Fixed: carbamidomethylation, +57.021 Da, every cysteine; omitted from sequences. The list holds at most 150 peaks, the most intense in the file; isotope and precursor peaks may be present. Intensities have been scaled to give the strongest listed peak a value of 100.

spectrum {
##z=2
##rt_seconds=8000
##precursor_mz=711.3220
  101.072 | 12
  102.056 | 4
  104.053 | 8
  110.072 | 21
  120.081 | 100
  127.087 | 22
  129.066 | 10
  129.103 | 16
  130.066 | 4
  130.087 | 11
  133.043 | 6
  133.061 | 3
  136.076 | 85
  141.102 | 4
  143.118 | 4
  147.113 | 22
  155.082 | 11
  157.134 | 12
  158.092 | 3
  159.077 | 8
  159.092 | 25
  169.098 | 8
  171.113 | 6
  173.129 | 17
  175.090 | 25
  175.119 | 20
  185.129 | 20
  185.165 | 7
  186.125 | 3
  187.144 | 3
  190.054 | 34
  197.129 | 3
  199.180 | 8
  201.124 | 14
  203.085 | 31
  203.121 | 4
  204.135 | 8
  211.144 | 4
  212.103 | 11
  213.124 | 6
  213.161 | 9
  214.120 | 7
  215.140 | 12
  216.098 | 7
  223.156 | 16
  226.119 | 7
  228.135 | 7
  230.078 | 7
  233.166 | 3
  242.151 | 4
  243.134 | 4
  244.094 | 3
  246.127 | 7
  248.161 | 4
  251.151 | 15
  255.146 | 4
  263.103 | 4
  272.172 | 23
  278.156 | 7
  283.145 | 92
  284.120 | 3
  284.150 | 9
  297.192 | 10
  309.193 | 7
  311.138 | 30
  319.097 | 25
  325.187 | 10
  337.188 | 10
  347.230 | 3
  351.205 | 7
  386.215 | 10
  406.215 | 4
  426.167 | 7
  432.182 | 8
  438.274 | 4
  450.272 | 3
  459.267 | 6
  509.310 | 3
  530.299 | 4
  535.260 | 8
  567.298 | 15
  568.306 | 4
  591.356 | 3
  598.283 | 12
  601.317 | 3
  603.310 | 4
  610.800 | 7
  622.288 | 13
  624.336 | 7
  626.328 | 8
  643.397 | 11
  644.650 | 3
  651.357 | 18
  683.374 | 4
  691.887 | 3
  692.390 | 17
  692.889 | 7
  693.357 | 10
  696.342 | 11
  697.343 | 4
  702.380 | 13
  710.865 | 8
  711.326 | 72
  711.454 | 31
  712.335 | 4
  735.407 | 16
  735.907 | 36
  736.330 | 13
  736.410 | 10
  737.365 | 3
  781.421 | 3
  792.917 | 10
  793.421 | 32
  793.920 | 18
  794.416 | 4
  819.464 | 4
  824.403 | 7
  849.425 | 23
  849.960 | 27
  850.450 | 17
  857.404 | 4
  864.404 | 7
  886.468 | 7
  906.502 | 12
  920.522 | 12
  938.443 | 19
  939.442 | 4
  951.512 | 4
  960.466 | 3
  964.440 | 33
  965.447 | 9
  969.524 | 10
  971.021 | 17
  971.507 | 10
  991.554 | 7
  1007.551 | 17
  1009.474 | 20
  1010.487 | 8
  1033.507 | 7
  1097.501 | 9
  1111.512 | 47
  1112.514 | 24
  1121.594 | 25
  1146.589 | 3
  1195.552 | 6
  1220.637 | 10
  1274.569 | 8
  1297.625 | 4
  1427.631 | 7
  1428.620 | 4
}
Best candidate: FYFDLNSEQMK
Certainty: 0.99
Modifications: none | Molecular formula: C65H92N14O20S | Calculated monoisotopic mass: 1420.6333 Da | Share of listed intensity explained: 34% | Bond coverage: 10 of 10 | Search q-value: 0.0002 | Observed mass: 1420.629 Da | Residues the ladder does not order: none
Fragment matches: 120.081 -> imm(F) | 283.145 -> a2 | 136.076 -> imm(Y) | 711.326 -> precursor^2 | 1111.512 -> y9 | 964.440 -> y8 | 311.138 -> b2 | 1112.514 -> y9 isotope | 849.425 -> y7 | 147.113 -> y1 | 129.103 -> y1-18 | 736.330 -> y6 | 622.288 -> y5 | 101.072 -> imm(Q) | 130.087 -> y1-17 | 965.447 -> y8 isotope | 284.150 -> a2 isotope | 535.260 -> y4 | 1274.569 -> y10 | 104.053 -> imm(M) | 278.156 -> y2 | 426.167 -> internal-YFD | 102.056 -> imm(E) | 406.215 -> y3

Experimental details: Recorded for this sample: organism: Gallus gallus; fraction: high-pH fraction 7. Digestion enzyme: trypsin. For these measurements the instrument was Q Exactive and fragmentation was done by HCD.